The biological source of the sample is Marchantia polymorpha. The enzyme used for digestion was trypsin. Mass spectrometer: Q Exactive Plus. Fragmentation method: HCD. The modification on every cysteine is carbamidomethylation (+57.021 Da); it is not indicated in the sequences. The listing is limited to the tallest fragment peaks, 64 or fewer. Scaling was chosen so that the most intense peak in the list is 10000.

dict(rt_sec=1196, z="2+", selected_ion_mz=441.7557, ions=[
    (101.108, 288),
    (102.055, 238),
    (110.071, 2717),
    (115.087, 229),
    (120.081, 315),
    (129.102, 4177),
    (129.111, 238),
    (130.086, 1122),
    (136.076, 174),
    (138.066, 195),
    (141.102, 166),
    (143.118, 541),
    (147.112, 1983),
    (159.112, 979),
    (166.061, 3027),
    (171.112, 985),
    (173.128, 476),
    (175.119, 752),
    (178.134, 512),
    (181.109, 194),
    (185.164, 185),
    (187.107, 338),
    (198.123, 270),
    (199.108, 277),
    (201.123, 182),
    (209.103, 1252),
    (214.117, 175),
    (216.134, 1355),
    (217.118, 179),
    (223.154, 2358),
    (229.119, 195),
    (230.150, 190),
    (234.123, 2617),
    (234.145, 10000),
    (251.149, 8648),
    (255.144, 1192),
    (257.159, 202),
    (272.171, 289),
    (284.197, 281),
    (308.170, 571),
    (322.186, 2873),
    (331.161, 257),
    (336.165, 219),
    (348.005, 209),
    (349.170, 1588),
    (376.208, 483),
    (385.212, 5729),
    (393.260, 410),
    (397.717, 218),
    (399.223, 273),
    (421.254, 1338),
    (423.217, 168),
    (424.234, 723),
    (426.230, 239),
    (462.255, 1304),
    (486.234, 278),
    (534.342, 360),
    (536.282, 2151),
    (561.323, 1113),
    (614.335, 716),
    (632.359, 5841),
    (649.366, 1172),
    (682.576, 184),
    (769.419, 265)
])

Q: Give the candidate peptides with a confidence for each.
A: LHAVIDSK (confidence 0.99)

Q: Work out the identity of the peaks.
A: 101.108 = imm(K), 110.071 = imm(H), 129.102 = y1-H2O, 130.086 = y1-NH3, 143.118 = AV-CO internal, 147.112 = y1, 171.112 = AV internal, 181.109 = HA-CO internal, 201.123 = ID-CO internal, 209.103 = HA internal, 216.134 = y2-H2O, 217.118 = y2-NH3, 223.154 = a2, 229.119 = ID internal, 234.145 = y2, 251.149 = b2, 284.197 = AVI internal, 308.170 = y6-NH3++, 322.186 = b3, 331.161 = y3-H2O, 349.170 = y3, 376.208 = y7-H2O++, 385.212 = y7++, 393.260 = a4, 399.223 = AVID internal, 421.254 = b4, 462.255 = y4, 534.342 = b5, 561.323 = y5, 632.359 = y6, 649.366 = b6, 769.419 = y7